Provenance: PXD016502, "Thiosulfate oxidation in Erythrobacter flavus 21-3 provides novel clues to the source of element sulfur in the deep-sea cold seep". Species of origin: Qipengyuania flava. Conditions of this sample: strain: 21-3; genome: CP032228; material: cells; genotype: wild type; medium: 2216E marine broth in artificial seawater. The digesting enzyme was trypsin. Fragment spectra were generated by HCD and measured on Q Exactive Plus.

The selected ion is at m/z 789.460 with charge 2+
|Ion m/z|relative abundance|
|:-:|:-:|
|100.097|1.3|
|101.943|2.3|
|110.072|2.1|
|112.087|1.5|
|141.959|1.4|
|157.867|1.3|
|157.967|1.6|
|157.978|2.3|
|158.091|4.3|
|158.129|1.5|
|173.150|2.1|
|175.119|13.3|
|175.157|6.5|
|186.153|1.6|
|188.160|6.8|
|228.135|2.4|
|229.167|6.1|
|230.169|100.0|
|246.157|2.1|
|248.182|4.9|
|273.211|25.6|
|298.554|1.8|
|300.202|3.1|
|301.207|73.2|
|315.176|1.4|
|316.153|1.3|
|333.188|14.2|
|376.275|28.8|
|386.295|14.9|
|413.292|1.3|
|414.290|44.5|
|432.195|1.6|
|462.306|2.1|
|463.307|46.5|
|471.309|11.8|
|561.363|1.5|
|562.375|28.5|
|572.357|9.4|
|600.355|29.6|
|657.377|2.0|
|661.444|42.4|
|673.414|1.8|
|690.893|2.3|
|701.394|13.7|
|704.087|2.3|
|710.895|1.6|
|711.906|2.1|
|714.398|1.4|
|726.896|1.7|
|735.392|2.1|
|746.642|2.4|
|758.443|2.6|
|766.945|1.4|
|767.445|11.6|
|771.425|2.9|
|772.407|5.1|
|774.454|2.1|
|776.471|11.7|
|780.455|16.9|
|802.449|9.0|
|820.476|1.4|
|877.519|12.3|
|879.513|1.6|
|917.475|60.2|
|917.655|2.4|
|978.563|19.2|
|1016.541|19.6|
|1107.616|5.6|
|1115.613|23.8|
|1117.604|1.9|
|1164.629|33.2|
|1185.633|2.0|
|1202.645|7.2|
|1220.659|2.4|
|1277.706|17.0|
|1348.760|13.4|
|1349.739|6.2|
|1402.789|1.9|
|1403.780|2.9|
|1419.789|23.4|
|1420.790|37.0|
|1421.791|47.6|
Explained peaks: whole tag 230.169 | a1 273.211 | b1 301.207 | y1 376.275 | a2 386.295 | b2 414.290 | y2 463.307 | b3 471.309 | y3 562.375 | a4 572.357 | b4 600.355 | y4 661.444 | a6 774.454 | y5 776.471 | prec-H2O^2 780.455 | b6 802.449 | y6 877.519 | b7 917.475 | y7 978.563 | b8 1016.541 | y8 1107.616 | b9 1115.613 | y9 1164.629 | b10 1202.645 | y10 1277.706
Top candidate: [TMT6plex]-AIGETTDVVSK[TMT6plex] (0.99)
Modifications: a TMT 6/10/11-plex tag on the N-terminus and a TMT 6/10/11-plex tag on K11; Chemical formula: C63[13C]8H122N14[15N]2O23; Theoretical neutral mass: 1576.9078 Da; Matched intensity: 70%; Bonds covered: 10 of 10; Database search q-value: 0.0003; Protein: Histidine--tRNA ligase (hisS, A0A3T1CEF0); Position in protein: 55-65; Species: Qipengyuania flava; Observed mass: 1576.905 Da; Stretches of unproven order: none